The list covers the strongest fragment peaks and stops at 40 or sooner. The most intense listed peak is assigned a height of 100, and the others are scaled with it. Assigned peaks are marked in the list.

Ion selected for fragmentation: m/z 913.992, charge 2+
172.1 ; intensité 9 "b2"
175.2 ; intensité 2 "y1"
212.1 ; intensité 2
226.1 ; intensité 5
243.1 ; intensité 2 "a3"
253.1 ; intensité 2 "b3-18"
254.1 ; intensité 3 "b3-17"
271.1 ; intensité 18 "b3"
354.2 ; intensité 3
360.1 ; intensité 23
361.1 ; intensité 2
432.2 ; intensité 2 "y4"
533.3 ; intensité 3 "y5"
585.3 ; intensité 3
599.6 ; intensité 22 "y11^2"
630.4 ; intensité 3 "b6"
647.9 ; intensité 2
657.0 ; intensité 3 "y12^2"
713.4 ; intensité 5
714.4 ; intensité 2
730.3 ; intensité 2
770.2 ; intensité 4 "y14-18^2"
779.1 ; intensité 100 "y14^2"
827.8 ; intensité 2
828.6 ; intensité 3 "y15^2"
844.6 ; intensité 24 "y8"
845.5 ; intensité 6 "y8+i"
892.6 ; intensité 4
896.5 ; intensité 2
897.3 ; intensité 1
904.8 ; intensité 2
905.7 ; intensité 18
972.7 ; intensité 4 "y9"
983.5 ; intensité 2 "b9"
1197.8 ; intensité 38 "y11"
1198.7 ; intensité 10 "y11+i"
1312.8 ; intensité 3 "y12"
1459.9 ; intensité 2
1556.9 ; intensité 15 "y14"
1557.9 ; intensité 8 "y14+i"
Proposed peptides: {"NGVPFDPQKPTITSGIR": "high, 99%"}
Chemical formula: C81H131N23O25; Backbone bonds with an ion: 9 of 16; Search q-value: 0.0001; Organism: Methylorubrum extorquens; Neutral mass: 1825.969 Da

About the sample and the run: The sample is from Methylorubrum extorquens PA1. Sample details: strain: PA1; material: bacterial cells. The protease here was trypsin. Spectra were recorded on Orbitrap Fusion using HCD fragmentation. Fragments were measured at unit resolution, so match them within 0.5 m/z.